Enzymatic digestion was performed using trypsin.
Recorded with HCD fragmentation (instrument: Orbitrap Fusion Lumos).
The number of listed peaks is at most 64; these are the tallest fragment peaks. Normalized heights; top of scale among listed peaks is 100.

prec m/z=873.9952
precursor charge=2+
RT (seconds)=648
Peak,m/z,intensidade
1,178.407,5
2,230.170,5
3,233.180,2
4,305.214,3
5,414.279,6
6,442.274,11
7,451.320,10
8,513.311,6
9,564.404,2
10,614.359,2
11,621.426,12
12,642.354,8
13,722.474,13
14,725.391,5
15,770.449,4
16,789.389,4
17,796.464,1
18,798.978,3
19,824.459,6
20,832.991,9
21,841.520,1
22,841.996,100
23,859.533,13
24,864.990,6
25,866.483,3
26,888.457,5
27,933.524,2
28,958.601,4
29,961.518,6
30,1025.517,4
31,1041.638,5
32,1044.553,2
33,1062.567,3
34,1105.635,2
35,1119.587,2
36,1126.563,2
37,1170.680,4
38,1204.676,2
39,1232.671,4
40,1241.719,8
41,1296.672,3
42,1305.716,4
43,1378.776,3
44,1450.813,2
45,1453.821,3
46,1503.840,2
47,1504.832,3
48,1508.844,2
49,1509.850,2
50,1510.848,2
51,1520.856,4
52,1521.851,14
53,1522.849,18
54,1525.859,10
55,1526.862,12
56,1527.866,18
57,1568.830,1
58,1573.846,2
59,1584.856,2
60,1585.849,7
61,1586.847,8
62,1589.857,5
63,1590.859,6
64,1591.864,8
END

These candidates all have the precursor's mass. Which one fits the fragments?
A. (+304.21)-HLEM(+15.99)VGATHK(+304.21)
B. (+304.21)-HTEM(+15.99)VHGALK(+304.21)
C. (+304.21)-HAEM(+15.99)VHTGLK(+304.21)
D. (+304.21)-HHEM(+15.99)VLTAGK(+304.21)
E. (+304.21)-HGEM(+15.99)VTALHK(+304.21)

C; (+304.21)-HAEM(+15.99)VHTGLK(+304.21). How many b and y ions match? 4 for A, 6 for B, 16 for C, 4 for D and 4 for E.

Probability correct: 0.99
Annotated peaks: 305.214 = tag ion, 414.279 = a1, 442.274 = b1, 451.320 = y1, 513.311 = b2, 564.404 = y2, 614.359 = a3, 621.426 = y3, 642.354 = b3, 722.474 = y4, 725.391 = b4-CH4SO, 789.389 = b4, 824.459 = b5-CH4SO, 841.520 = y5-H2O, 841.996 = parent-CH4SO^2+, 859.533 = y5, 864.990 = parent-H2O^2+, 888.457 = b5, 958.601 = y6, 961.518 = b6-CH4SO, 1025.517 = b6, 1041.638 = y7-CH4SO, 1062.567 = b7-CH4SO, 1105.635 = y7, 1119.587 = b8-CH4SO, 1126.563 = b7, 1170.680 = y8-CH4SO, 1232.671 = b9-CH4SO, 1241.719 = y9-CH4SO, 1296.672 = b9, 1305.716 = y9